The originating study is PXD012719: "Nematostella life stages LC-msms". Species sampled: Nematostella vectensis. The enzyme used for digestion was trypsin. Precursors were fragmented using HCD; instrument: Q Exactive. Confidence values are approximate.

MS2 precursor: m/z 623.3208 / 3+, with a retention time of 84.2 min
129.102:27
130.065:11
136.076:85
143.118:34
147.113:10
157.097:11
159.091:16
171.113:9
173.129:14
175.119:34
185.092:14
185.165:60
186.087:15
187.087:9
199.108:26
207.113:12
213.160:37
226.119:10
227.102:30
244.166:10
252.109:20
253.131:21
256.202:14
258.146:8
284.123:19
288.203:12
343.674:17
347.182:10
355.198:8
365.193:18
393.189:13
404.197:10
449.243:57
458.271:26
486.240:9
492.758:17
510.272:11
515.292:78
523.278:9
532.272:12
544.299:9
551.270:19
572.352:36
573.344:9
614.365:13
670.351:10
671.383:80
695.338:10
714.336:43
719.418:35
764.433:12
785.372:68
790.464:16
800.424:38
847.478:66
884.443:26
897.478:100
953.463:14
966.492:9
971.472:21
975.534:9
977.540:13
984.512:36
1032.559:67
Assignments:
175.119  y1+ +R
458.271  y4+ +PSV
515.292  y5+ +G
614.365  y6+ +V
671.383  y7+ +G
800.424  y8+ +E
897.478  y9+ +P
449.243  y9++
984.512  y10+ +S
492.758  y10++
252.109  b2+ +HN
365.193  b3+ +L
551.270  b4+ +W
714.336  b5+ +Y
785.372  b6+ +A
393.189  b6++
884.443  b7+ +V
971.472  b8+ +S
486.240  b8++
966.492  y10-H2O+
347.182  b3-H2O+
953.463  b8-H2O+
523.278  a4+
129.102  GV-CO internal
143.118  AV-CO internal
157.097  GV internal
171.113  AV internal
185.092  SP internal
199.108  PE-CO internal
227.102  PE internal
258.146  AVS internal
284.123  PEG internal
355.198  AVSP internal
136.076  imm(Y)
159.091  imm(W)
Putative peptide: HNLWYAVSPEGVGPSVR
Confidence: 0.99
PTMs: none
Mass error: +1.5 ppm
Cleavages seen: 13 of 16
Protein: Rab9 effector protein with kelch motifs (NEMVEDRAFT_v1g227966, A7RGV9)
Residues: 15-31